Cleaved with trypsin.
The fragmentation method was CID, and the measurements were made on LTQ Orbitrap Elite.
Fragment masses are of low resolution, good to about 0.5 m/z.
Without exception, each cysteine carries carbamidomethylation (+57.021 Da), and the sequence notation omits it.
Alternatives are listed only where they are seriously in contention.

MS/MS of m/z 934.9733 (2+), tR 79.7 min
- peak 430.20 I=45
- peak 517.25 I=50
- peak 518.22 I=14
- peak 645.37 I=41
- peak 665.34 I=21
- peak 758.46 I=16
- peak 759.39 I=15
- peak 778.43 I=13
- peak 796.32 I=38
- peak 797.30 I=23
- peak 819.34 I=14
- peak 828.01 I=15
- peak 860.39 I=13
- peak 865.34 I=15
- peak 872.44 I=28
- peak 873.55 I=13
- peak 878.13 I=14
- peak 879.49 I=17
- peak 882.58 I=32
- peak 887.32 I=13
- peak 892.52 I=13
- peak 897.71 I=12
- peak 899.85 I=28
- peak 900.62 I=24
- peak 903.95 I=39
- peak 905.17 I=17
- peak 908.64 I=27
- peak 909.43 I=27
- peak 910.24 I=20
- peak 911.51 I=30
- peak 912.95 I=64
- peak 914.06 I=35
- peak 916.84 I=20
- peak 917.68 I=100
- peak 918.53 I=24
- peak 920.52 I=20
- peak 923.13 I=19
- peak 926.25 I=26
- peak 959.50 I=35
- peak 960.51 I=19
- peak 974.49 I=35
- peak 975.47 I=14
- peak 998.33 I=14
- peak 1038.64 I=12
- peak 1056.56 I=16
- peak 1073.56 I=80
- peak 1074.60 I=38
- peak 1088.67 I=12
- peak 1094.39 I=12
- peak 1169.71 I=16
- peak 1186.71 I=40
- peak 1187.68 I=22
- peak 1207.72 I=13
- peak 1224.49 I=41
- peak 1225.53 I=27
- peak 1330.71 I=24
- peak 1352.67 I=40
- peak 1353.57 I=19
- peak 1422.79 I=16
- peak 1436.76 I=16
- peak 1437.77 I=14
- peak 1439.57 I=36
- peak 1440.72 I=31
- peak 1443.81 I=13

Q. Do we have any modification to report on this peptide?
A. No modification to report.

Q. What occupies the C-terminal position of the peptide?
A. That is lysine (K).

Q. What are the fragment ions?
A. 430.20 y4 | 517.25 y5 | 645.37 y6 | 758.46 y7 | 872.44 y8 | 959.50 y9 | 1073.56 y10 | 1186.71 y11 | 1436.76 y13 | 828.01 y15++ | 796.32 b7 | 1224.49 b11 | 1352.67 b12 | 1439.57 b13 | 665.34 b6-H2O | 778.43 b7-H2O | 1094.39 b10-NH3 | 518.22 y5 13C | 797.30 b7 13C | 873.55 y8 13C | 960.51 y9 13C | 1074.60 y10 13C | 1187.68 y11 13C | 1225.53 b11 13C | 1353.57 b12 13C | 1437.77 y13 13C | 1440.72 b13 13C

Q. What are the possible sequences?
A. DVFASYLNSNIQSPSVK
Chance of being right: 0.99

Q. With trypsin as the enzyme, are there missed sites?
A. No site was missed.

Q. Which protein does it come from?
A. Zinc finger CCHC domain-containing protein 8 (Zcchc8, D3ZUL8), residues 398 to 414 (other genes whose proteins hold it: 1).

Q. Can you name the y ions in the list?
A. y4, y5, y6, y7, y8, y9, y10, y11, y13 and y15.